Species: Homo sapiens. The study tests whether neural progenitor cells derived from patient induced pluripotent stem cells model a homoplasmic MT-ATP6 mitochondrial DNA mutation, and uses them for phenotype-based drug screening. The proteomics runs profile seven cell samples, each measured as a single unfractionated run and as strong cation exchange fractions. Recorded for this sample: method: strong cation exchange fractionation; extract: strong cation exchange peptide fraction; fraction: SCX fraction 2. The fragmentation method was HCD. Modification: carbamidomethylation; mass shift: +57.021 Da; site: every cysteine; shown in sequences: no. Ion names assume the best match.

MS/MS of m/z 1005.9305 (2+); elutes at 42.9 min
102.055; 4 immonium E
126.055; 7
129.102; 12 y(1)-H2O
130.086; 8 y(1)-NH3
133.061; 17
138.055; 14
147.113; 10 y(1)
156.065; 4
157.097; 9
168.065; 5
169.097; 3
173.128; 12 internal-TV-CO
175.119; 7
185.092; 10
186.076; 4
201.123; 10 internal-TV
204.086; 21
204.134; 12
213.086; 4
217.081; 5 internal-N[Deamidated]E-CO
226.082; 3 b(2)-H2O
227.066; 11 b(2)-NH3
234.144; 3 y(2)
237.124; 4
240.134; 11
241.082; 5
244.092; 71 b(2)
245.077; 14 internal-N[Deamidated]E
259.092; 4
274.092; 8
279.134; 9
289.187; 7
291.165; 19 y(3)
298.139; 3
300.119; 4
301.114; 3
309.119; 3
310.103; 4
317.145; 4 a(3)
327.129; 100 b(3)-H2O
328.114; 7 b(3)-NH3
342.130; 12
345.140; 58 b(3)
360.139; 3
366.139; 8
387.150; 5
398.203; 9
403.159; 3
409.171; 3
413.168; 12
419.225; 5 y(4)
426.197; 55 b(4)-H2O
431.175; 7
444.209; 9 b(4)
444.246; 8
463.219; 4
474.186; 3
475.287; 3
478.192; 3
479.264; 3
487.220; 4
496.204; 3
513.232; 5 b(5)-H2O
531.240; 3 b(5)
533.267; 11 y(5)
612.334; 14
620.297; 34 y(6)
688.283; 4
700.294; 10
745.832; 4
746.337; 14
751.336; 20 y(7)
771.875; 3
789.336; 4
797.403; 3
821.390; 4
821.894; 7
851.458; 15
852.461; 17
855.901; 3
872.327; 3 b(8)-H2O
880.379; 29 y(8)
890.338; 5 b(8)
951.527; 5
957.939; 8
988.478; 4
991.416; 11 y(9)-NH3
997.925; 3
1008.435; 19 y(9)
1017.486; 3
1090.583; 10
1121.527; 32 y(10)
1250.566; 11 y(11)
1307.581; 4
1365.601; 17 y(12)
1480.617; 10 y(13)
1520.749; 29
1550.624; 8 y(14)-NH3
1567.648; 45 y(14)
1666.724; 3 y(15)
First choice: DQTVSDN[Deamidated]ELQEMSNQGSK [high, 99%]
Modified residues: deamidation on N7
Elemental formula: C78H127N23O37S
Monoisotopic mass: 2009.8484 Da
Error: -1.0 ppm
Bond coverage: 16 of 17
Organism: Homo sapiens
Measured neutral mass: 2009.846 Da
Residues the ladder does not order: D1-Q2